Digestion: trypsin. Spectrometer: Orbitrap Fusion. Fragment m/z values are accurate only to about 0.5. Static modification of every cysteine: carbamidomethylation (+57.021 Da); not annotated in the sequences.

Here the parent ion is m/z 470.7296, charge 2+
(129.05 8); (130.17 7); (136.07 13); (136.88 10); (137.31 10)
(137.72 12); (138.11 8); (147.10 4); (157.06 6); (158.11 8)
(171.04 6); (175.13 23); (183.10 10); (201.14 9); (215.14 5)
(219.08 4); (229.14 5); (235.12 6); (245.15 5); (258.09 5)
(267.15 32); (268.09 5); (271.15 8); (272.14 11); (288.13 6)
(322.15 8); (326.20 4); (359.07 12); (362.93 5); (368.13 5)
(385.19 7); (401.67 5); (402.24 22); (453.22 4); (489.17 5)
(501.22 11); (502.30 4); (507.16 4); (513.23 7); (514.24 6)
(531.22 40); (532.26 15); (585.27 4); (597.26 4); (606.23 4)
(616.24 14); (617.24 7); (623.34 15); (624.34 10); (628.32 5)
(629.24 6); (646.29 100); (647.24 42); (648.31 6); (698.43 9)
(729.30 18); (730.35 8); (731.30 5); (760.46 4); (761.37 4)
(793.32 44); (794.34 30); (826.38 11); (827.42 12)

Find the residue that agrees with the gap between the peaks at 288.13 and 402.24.
Gap 114.11: asparagine (N), residue mass 114.04.

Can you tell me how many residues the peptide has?
Residue count: 7.

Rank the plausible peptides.
#1 FFDENLR, 0.99

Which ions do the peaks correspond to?
y1-H2O = 157.06, y1-NH3 = 158.11, y1 = 175.13, a2 = 267.15, y2-NH3 = 271.15, y2 = 288.13, y3-NH3 = 385.19, y3 = 402.24, y4-H2O = 513.23, y4 = 531.22, y4 iso1 = 532.26, y5-H2O = 628.32, y5-NH3 = 629.24, y5 = 646.29, y5 iso1 = 647.24, y6 = 793.32

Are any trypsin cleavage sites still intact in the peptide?
No missed sites.